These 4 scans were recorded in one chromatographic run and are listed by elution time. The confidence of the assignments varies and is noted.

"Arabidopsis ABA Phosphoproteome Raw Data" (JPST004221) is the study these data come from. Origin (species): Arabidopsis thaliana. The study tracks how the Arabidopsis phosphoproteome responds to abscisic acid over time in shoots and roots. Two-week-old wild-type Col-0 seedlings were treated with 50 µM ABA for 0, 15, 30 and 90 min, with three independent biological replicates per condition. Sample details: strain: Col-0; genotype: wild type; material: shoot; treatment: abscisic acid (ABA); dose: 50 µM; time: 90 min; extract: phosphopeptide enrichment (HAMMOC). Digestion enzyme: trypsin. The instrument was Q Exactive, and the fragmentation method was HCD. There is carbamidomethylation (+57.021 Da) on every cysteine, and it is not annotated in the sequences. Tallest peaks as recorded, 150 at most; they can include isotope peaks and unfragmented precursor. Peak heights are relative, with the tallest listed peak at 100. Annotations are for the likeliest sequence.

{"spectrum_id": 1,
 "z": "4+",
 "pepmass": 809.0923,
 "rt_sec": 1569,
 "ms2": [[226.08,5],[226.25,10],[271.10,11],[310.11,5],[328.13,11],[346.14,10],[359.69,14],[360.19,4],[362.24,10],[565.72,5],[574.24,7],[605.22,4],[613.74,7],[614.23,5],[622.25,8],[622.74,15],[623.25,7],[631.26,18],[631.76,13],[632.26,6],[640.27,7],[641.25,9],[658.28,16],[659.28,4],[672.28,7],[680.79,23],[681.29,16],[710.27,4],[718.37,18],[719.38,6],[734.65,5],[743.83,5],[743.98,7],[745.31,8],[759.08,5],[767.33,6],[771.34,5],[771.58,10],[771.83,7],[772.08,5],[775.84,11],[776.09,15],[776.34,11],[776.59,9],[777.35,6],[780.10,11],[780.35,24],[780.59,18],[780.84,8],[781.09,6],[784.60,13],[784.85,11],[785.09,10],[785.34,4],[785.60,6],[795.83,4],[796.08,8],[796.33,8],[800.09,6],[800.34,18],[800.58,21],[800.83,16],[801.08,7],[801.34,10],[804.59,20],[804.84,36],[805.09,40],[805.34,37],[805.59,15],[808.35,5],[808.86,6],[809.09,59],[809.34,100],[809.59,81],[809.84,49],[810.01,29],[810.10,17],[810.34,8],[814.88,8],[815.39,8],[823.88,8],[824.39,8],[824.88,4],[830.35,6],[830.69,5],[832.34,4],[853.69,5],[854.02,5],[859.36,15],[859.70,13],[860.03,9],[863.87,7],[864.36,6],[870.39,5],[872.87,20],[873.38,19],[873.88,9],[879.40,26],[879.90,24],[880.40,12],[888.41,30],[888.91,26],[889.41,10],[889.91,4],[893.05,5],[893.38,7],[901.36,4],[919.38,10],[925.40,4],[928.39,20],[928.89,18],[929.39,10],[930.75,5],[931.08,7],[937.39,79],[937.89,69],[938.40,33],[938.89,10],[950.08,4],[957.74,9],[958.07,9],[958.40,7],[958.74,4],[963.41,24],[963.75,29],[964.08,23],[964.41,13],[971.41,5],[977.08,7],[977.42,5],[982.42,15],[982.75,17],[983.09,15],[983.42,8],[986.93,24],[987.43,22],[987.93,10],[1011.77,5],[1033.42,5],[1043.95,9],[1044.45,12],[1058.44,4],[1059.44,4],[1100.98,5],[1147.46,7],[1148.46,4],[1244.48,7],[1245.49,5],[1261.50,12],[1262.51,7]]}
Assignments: 362.24 [y3 +SKK], 718.37 [y7], 359.69 [y7++], 743.83 [y14++], 872.87 [y16++ +EE], 937.39 [y17++ +E], 986.93 [y18++ +V], 1043.95 [y19++ +N], 1100.98 [y20++ +N], 830.35 [y23+++ +SSN], 859.36 [y24+++ +S], 893.05 [y25+++ +T], 963.41 [y27+++ +PN], 982.42 [y28+++ +G], 346.14 [b5], 658.28 [b8 +PNT], 745.31 [b9 +S], 832.34 [b10 +S], 919.38 [b11 +S], 1033.42 [b12 +N], 1147.46 [b13 +N], 1261.50 [b14 +N], 823.88 [y16-H3PO4++], 863.87 [y16-H2O++], 864.36 [y16-NH3++], 888.41 [y17-H3PO4++], 928.39 [y17-H2O++], 271.10 [b4-H2O], 328.13 [b5-H2O], 640.27 [b8-H2O], 641.25 [b8-NH3], 901.36 [b11-H2O], 1244.48 [b14-NH3], 784.60 [parent-H3PO4++++], 804.59 [parent-H2O++++], 804.84 [parent-NH3++++], 809.09 [parent++++], 360.19 [y7++ 13C], 719.38 [y7 13C], 784.85 [parent-H3PO4++++ 13C], 805.09 [parent-NH3++++ 13C], 805.34 [parent-NH3++++ 13C2], 805.59 [parent-NH3++++ 13C3], 809.34 [parent++++ 13C], 809.59 [parent++++ 13C2], 809.84 [parent++++ 13C3], 824.39 [y16-H3PO4++ 13C], 824.88 [y16-H3PO4++ 13C2], 830.69 [y23+++ 13C], 859.70 [y24+++ 13C], 860.03 [y24+++ 13C2], 873.38 [y16++ 13C], 873.88 [y16++ 13C2], 888.91 [y17-H3PO4++ 13C], 889.41 [y17-H3PO4++ 13C2], 889.91 [y17-H3PO4++ 13C3], 893.38 [y25+++ 13C], 928.89 [y17-H2O++ 13C], 929.39 [y17-H2O++ 13C2], 937.89 [y17++ 13C], 938.40 [y17++ 13C2], 938.89 [y17++ 13C3], 963.75 [y27+++ 13C], 964.08 [y27+++ 13C2], 964.41 [y27+++ 13C3], 982.75 [y28+++ 13C], 983.09 [y28+++ 13C2], 983.42 [y28+++ 13C3], 987.43 [y18++ 13C], 987.93 [y18++ 13C2], 1044.45 [y19++ 13C], 1148.46 [b13 13C], 1245.49 [b14-NH3 13C], 1262.51 [b14 13C]
Peptide matches:
  GGSSGPNTSSSNNNVEEEDRVGSSS[+79.9663]PGSDSKK: medium
  GGSSGPNTSSSNNNVEEEDRVGS[+79.9663]SSPGSDSKK: very low
  GGSSGPNTSSSNNNVEEEDRVGSS[+79.9663]SPGSDSKK: very low
Too few site-determining ions to place the modification firmly.

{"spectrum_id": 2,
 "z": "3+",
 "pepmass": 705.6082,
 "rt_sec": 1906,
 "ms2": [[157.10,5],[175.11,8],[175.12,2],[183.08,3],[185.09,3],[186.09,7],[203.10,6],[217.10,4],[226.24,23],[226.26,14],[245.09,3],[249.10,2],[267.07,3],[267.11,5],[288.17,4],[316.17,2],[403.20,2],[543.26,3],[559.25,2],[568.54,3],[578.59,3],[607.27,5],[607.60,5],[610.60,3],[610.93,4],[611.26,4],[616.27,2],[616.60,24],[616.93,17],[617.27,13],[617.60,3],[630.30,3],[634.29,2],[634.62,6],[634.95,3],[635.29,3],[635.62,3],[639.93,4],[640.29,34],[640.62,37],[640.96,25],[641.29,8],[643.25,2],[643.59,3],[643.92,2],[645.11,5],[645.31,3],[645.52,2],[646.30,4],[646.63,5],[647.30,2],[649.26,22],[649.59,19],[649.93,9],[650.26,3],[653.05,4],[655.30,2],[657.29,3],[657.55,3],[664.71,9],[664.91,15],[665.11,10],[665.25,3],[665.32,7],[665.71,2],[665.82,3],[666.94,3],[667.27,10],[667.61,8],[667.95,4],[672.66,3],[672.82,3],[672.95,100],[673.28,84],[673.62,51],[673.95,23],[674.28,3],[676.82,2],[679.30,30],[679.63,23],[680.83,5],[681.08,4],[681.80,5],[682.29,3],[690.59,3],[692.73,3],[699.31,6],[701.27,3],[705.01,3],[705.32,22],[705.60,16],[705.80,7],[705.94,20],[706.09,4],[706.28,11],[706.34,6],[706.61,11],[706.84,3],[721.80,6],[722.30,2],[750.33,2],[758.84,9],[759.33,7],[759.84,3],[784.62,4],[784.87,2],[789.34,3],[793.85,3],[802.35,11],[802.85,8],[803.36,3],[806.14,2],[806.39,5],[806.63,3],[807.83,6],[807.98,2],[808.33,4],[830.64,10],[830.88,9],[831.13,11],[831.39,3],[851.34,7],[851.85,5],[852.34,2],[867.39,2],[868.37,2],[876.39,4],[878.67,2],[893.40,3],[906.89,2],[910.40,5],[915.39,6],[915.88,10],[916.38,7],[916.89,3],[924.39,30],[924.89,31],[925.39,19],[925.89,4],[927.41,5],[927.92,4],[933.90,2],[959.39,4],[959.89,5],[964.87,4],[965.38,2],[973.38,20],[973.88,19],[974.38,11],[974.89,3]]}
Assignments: 175.12 [y1 +R], 543.26 [y5], 630.30 [y6 +S], 665.25 [y12++], 721.80 [y13++ +L], 807.83 [y15++ +GD], 851.34 [y16++ +S], 267.07 [b2 +VS[+79.9663]], 750.33 [y7-NH3], 893.40 [y9-H3PO4], 973.38 [y9-H2O], 559.25 [y11-H3PO4++], 616.27 [y12-H3PO4++], 672.82 [y13-H3PO4++], 758.84 [y15-H3PO4++], 802.35 [y16-H3PO4++], 915.88 [y17-H2O++], 959.39 [y18-H3PO4++], 316.17 [b3-H3PO4], 403.20 [b4-H3PO4], 672.95 [parent-H3PO4+++], 673.28 [parent-H3PO4+++ 13C], 673.62 [parent-H3PO4+++ 13C2], 673.95 [parent-H3PO4+++ 13C3], 722.30 [y13++ 13C], 759.33 [y15-H3PO4++ 13C], 759.84 [y15-H3PO4++ 13C2], 802.85 [y16-H3PO4++ 13C], 803.36 [y16-H3PO4++ 13C2], 808.33 [y15++ 13C], 851.85 [y16++ 13C], 852.34 [y16++ 13C2], 916.38 [y17-H2O++ 13C], 959.89 [y18-H3PO4++ 13C], 974.38 [y9-H2O 13C]
Peptide matches:
  VS[+79.9663]FSGDLNHSGS[+79.9663]HSGSHSR: low
  VS[+79.9663]FSGDLNHS[+79.9663]GSHSGSHSR: very low
Too few site-determining ions to place the modification firmly.

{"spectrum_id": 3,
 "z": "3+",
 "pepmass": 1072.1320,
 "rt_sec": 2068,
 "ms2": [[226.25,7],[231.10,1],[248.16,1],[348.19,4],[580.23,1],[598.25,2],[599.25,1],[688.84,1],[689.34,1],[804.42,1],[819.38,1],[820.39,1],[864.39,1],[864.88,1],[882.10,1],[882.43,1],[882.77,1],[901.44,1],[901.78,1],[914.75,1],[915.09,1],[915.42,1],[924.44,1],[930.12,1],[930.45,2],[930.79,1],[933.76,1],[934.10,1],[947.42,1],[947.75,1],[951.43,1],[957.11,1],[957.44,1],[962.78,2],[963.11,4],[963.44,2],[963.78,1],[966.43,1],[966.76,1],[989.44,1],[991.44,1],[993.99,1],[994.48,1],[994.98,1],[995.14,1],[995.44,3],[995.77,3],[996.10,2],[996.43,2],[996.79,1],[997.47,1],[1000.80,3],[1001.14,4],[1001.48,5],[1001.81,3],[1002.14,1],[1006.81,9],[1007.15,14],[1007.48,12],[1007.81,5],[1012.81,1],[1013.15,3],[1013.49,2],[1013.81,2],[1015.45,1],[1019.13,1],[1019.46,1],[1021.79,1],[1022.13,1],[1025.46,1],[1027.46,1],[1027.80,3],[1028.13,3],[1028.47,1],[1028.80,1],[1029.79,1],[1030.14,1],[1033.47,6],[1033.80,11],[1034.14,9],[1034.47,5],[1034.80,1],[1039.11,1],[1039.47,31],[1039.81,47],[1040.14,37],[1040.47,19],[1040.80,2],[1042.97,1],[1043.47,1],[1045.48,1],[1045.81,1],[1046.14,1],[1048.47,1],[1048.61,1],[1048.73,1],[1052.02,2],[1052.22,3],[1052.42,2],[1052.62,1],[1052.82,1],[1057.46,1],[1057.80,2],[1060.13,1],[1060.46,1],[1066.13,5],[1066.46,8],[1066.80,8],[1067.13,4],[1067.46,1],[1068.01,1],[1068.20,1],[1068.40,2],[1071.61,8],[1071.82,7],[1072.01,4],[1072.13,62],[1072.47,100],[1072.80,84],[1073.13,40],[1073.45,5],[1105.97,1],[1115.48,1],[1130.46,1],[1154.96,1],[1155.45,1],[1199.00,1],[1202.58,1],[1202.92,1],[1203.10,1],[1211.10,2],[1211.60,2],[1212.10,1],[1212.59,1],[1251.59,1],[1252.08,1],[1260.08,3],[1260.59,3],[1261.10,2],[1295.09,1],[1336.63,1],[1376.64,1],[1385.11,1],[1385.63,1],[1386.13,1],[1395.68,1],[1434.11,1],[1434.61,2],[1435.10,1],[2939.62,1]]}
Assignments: 348.19 [y3 +SNK], 819.38 [y8], 688.84 [y14++], 864.39 [y17++ +PSS[+79.9663]], 1042.97 [y20++ +SNR], 1260.08 [y24++], 966.43 [y28+++], 995.44 [y29+++ +S], 231.10 [b2 +TE], 1130.46 [b11], 1434.11 [b28++], 993.99 [y20-H3PO4++], 1211.10 [y24-H3PO4++], 598.25 [b7-H3PO4], 1385.11 [b28-H3PO4++], 1039.47 [parent-H3PO4+++], 1066.13 [parent-H2O+++], 1072.13 [parent+++], 599.25 [b7-H3PO4 13C], 689.34 [y14++ 13C], 820.39 [y8 13C], 864.88 [y17++ 13C], 966.76 [y28+++ 13C], 994.48 [y20-H3PO4++ 13C], 994.98 [y20-H3PO4++ 13C2], 995.77 [y29+++ 13C], 996.10 [y29+++ 13C2], 996.43 [y29+++ 13C3], 1039.81 [parent-H3PO4+++ 13C], 1040.14 [parent-H3PO4+++ 13C2], 1040.47 [parent-H3PO4+++ 13C3], 1043.47 [y20++ 13C], 1066.46 [parent-H2O+++ 13C], 1066.80 [parent-H2O+++ 13C2], 1067.13 [parent-H2O+++ 13C3], 1072.47 [parent+++ 13C], 1072.80 [parent+++ 13C2], 1073.13 [parent+++ 13C3], 1211.60 [y24-H3PO4++ 13C], 1212.10 [y24-H3PO4++ 13C2], 1212.59 [y24-H3PO4++ 13C3], 1260.59 [y24++ 13C], 1261.10 [y24++ 13C2], 1434.61 [b28++ 13C], 1435.10 [b28++ 13C2]
Peptide matches:
  TESGPGS[+79.9663]PSHLSNRPSS[+79.9663]GGSVTRPSTADSNK: very low
  TESGPGS[+79.9663]PSHLSNRPS[+79.9663]SGGSVTRPSTADSNK: very low
  TESGPGS[+79.9663]PSHLS[+79.9663]NRPSSGGSVTRPSTADSNK: very low
  TESGPGS[+79.9663]PSHLSNRPSSGGS[+79.9663]VTRPSTADSNK: very low
Too few site-determining ions to place the modification firmly.

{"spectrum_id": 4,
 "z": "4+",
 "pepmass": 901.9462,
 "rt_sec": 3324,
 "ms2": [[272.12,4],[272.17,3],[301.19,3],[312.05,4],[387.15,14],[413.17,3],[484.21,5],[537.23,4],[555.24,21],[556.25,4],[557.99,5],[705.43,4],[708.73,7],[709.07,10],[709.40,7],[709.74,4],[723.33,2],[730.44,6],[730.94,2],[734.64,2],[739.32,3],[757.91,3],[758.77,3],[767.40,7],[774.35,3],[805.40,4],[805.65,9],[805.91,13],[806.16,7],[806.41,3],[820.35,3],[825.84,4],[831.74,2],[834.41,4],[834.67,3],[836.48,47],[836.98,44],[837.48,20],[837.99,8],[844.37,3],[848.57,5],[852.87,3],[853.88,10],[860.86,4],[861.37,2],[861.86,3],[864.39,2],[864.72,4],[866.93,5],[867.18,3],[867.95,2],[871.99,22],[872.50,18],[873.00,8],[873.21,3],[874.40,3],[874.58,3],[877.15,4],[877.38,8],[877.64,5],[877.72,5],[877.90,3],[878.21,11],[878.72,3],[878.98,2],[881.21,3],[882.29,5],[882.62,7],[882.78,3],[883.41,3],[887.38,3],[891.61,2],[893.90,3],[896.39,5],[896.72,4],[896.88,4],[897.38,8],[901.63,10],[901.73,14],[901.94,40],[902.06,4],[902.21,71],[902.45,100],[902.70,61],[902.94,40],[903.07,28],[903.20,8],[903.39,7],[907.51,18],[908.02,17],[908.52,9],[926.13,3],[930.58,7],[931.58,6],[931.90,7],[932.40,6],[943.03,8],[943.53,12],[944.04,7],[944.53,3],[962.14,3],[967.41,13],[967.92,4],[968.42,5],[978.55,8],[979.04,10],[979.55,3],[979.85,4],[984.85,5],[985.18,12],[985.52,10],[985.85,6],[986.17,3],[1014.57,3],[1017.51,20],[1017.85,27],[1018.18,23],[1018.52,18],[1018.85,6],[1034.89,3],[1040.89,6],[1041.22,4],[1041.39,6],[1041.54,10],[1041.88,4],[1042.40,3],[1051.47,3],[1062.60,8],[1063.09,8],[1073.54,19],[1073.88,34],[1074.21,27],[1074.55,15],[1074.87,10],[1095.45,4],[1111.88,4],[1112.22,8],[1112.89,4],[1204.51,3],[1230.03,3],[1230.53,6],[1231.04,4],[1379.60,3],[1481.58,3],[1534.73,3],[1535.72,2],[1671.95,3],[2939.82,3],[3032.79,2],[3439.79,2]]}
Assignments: 301.19 [y3 +GPK], 705.43 [y7], 930.58 [y9 +PK], 730.44 [y15++], 1671.95 [y17 +PD], 836.48 [y17++], 557.99 [y17+++], 871.99 [y18++ +A], 907.51 [y19++ +A], 943.03 [y20++ +A], 978.55 [y21++ +A], 1062.60 [y23++ +PA], 708.73 [y23+++], 1017.51 [y32+++], 1073.54 [y34+++ +PA], 1111.88 [y35+++ +D], 272.12 [b3 +AAE], 387.15 [b4 +D], 484.21 [b5 +P], 555.24 [b6 +A], 723.33 [b8 +PA], 1481.58 [b15], 860.86 [b18++ +PAA], 896.39 [b19++ +A], 931.90 [b20++ +A], 967.41 [b21++ +A], 537.23 [b6-H2O], 887.38 [b19-H2O++], 413.17 [internal AEDP], 556.25 [b6 13C], 709.07 [y23+++ 13C], 709.40 [y23+++ 13C2], 709.74 [y23+++ 13C3], 730.94 [y15++ 13C], 836.98 [y17++ 13C], 837.48 [y17++ 13C2], 861.37 [b18++ 13C], 861.86 [b18++ 13C2], 872.50 [y18++ 13C], 873.00 [y18++ 13C2], 908.02 [y19++ 13C], 908.52 [y19++ 13C2], 931.58 [y9 13C], 932.40 [b20++ 13C], 943.53 [y20++ 13C], 944.04 [y20++ 13C2], 967.92 [b21++ 13C], 968.42 [b21++ 13C2], 979.04 [y21++ 13C], 979.55 [y21++ 13C2], 1017.85 [y32+++ 13C], 1018.18 [y32+++ 13C2], 1018.52 [y32+++ 13C3], 1073.88 [y34+++ 13C], 1074.21 [y34+++ 13C2], 1074.55 [y34+++ 13C3], 1112.22 [y35+++ 13C]
Peptide matches:
  AAEDPAPASSSSKDS[+79.9663]PAAAAAPDGATATKPKPPPIGPK: low
  AAEDPAPASSSS[+79.9663]KDSPAAAAAPDGATATKPKPPPIGPK: very low
  AAEDPAPASSS[+79.9663]SKDSPAAAAAPDGATATKPKPPPIGPK: very low
  AAEDPAPAS[+79.9663]SSSKDSPAAAAAPDGATATKPKPPPIGPK: very low
Too few site-determining ions to place the modification firmly.